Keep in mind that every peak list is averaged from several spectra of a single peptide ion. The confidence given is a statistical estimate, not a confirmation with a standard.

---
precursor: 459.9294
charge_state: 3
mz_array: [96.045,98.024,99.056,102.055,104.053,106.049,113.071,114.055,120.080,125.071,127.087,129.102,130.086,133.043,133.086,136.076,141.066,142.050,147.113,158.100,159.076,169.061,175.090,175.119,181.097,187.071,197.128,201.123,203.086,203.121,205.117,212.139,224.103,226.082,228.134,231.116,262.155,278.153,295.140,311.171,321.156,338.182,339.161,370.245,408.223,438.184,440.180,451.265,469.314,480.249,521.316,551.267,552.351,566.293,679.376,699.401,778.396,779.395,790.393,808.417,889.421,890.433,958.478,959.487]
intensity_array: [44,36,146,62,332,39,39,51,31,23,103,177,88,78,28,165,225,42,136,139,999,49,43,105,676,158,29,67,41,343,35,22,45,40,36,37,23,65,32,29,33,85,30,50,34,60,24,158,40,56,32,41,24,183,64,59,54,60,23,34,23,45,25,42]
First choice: KIQVTELDLYR
Assignment confidence: very high
Modified residues: none | Chemical formula: C62H104N16O19 | Source protein: Uncharacterized NAD(P)H oxidoreductase YcaK (ycaK, P43340) | Residues: 34-44 | Residues whose order the peaks leave open: K1-Q3
Peak identities: [(102.055, "immonium E"), (136.076, "immonium Y"), (175.119, "y(1)"), (321.156, "y(2)-NH3"), (338.182, "y(2)"), (370.245, "b(3)"), (451.265, "y(3)"), (469.314, "b(4)"), (552.351, "b(5)-H2O"), (566.293, "y(4)"), (679.376, "y(5)"), (699.401, "b(6)"), (808.417, "y(6)")]

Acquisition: Organism: Escherichia coli. Fragmentation technique: HCD.